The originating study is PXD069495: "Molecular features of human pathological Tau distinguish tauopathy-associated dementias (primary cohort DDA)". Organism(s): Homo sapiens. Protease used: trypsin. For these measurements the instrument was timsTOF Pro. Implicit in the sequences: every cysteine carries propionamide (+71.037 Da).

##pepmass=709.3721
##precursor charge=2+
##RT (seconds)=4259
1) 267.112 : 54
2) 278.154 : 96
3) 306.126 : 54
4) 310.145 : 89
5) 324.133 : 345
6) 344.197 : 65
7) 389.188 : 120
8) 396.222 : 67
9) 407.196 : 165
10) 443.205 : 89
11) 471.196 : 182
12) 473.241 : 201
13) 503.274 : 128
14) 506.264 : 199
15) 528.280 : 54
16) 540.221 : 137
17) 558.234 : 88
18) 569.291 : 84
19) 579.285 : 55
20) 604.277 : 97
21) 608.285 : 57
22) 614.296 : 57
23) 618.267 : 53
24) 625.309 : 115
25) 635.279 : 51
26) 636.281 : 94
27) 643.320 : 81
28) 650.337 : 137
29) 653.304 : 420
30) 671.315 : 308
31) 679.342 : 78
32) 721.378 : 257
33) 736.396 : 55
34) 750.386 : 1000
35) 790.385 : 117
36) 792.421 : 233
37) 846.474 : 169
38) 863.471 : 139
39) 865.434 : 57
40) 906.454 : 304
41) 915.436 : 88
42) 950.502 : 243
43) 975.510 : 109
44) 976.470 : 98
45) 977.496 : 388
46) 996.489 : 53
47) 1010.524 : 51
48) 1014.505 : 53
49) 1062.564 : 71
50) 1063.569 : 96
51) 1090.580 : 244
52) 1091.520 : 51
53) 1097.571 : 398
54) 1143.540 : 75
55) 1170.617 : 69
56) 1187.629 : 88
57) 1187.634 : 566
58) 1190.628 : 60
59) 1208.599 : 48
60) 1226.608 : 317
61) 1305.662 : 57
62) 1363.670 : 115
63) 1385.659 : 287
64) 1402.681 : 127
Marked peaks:
503.274	y4
650.337	y5
721.378	y6
792.421	y7
906.454	y8
977.496	y9
1090.580	y10
1187.634	y11
1170.617	y11-NH3
679.342	b7-H2O
750.386	b8-H2O
396.222	internal PLAN
First choice: ETPLANAAFWAAR, probability 0.99
Modified residues: none | Molecular formula: C65H96N18O18 | Theoretical neutral mass: 1416.7150 Da | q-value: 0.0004 | Protein's organism: Homo sapiens